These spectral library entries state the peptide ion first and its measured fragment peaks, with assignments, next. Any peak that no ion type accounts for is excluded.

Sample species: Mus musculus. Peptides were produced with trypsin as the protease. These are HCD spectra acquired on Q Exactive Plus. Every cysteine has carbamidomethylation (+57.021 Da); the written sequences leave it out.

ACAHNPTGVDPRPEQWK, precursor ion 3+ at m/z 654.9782
picco 147.112: 857 y_1+
picco 159.091: 1479 imm W
picco 181.107: 233 internal-AH-CO
picco 199.107: 237 internal-PT
picco 209.102: 393 internal-AH
picco 212.101: 328 internal-NP
picco 232.074: 336 b_2+
picco 252.108: 1120 internal-HN
picco 254.160: 1135 internal-PR
picco 316.162: 209 y_2-NH3+
picco 323.144: 461 internal-AHN
picco 333.190: 643 y_2+
picco 355.161: 287 internal-PEQ
picco 412.175: 687 a_4+
picco 440.169: 1098 b_4+
picco 462.236: 796 y_7-NH3++
picco 470.222: 711 internal-PTGVD
picco 470.752: 9999 y_7++
picco 480.255: 656 internal-PRPE
picco 526.219: 490 a_5+
picco 537.187: 248 b_5-NH3+
picco 554.212: 2722 b_5+
picco 608.313: 2064 internal-PRPEQ
picco 687.343: 818 y_5+
picco 705.362: 420 y_12++
picco 794.391: 973 internal-PRPEQW
picco 908.404: 235 b_9+
picco 923.475: 252 y_7-NH3+
picco 940.496: 1542 y_7+
picco 1006.395: 297 b_10-NH3+
picco 1023.425: 1932 b_10+
Est. probability: 99%

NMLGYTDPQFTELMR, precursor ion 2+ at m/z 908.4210
picco 136.076: 1987 imm Y
picco 143.118: 1255 internal-LG-CO
picco 171.112: 725 internal-LG
picco 175.119: 1670 y_1+
picco 218.095: 2003 a_2+
picco 226.118: 413 internal-PQ
picco 246.091: 2171 b_2+
picco 342.147: 345 b_3-NH3+
picco 359.174: 1485 b_3+
picco 416.197: 447 b_4+
picco 419.244: 387 y_3+
picco 649.340: 551 y_5+
picco 796.396: 556 y_6+
picco 1004.492: 338 y_8-NH3+
picco 1021.513: 9999 y_8+
picco 1136.537: 1156 y_9+
picco 1237.584: 1875 y_10+
picco 1400.645: 701 y_11+
picco 1457.671: 3015 y_12+
picco 1570.754: 887 y_13+
Est. probability: 99%